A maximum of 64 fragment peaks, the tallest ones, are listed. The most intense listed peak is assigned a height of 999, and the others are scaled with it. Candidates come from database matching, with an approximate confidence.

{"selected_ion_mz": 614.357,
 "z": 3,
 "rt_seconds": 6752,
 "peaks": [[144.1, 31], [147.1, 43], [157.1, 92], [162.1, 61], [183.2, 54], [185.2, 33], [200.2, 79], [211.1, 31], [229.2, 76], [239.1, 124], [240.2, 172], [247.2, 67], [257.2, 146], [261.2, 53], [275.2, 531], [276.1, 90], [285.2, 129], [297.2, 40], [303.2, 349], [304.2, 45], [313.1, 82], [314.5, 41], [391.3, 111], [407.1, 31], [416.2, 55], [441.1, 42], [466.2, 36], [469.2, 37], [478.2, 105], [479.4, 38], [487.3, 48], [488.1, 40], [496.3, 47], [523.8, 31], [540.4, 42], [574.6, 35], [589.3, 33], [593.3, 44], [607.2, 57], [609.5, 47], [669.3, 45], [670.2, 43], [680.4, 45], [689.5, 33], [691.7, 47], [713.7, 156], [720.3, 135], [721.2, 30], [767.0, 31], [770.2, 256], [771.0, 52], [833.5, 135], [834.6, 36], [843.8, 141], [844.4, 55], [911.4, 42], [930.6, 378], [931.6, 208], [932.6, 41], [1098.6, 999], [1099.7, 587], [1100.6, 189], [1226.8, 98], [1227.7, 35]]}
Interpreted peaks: 147.1: y1 +K, 391.3: y3 +PF, 478.2: y4 +S, 607.2: y5 +E, 720.3: y6 +L, 833.5: y7 +L, 930.6: y8 +P, 1098.6: y10 +PA, 1226.8: y11 +K, 713.7: y13++ +AQ, 770.2: y14++ +L, 843.8: y15++ +F, 303.2: b2 +(+42.01)-IF, 416.2: b3 +L, 487.3: b4 +A, 589.3: y5-H2O, 285.2: b2-H2O, 469.2: b4-H2O, 275.2: a2, 721.2: y6 isotope, 931.6: y8 isotope, 1099.7: y10 isotope, 1227.7: y11 isotope
Match: (+42.01)-IFLAQKPAPLLESPFK
Probability correct: 85%
Other candidates: none in contention
Mods: acetylation on the N-terminus
Theoretical neutral mass: 1840.0499 Da
Explained intensity: 66%
Cleavages seen: 13 of 15
Organism: Homo sapiens
Measured neutral mass: 1840.049 Da

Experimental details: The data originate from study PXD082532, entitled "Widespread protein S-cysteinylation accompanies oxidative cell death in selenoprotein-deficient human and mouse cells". Species listed for the study: Homo sapiens and Mus musculus. Experimental condition: extract: in-gel tryptic digest. Protease used: trypsin. Mass spectrometer: Orbitrap Fusion Lumos. Fragmentation method: HCD. Fragment m/z values are accurate only to about 0.5.